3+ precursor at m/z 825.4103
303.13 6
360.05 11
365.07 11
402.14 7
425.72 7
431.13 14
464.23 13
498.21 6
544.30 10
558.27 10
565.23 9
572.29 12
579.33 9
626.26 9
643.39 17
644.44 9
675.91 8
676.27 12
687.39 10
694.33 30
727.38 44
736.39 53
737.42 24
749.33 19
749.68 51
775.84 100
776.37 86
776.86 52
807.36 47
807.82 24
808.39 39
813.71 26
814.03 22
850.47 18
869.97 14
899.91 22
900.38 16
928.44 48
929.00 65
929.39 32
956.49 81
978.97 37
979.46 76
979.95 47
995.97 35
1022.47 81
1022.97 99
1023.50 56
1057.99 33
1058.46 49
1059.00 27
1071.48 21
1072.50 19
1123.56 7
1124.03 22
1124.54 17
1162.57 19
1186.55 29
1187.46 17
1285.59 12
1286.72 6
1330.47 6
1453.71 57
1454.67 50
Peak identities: 360.05 (b3), 431.13 (b4), 565.23 (y5-NH3), 676.27 (b7), 736.39 (y7), 737.42 (y7 M+1), 749.68 (y23+++), 807.36 (y16++), 850.47 (y8), 869.97 (b18++), 899.91 (y18++), 928.44 (y19++), 979.46 (y20++), 1022.97 (y21++), 1058.46 (y22++), 1124.03 (y23++)
Top hit: LDMASTGNAGGAHNLTLNPGQGHLK
P(correct): 90%
Other contenders: -
Theoretical neutral mass: 2473.2132 Da
Precursor mass error: -1.7 ppm
Intensity explained: 29%
Cleavages seen: 9 of 24
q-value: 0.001
Precursor neutral mass: 2473.209 Da
Order not fixed by the main ion series: L1-D2, N8-A9, G10-L17, P19-K25

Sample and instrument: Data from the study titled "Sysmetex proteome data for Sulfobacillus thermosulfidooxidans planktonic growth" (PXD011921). Part of a biomining project studying planktonic and biofilm cells of acidophilic bacteria during bioleaching of chalcopyrite, with single and mixed species cultures and different inoculation orders. This dataset covers the proteome of planktonic Sulfobacillus thermosulfidooxidans cells. Recorded for this sample: organism: Sulfobacillus thermosulfidooxidans; strain: DSM 9293; genome: GCF_900176145.1; material: planktonic cells. Proteins were cut into peptides with trypsin. Instrument = LTQ Orbitrap Elite. Fragment tolerance: 0.5 m/z.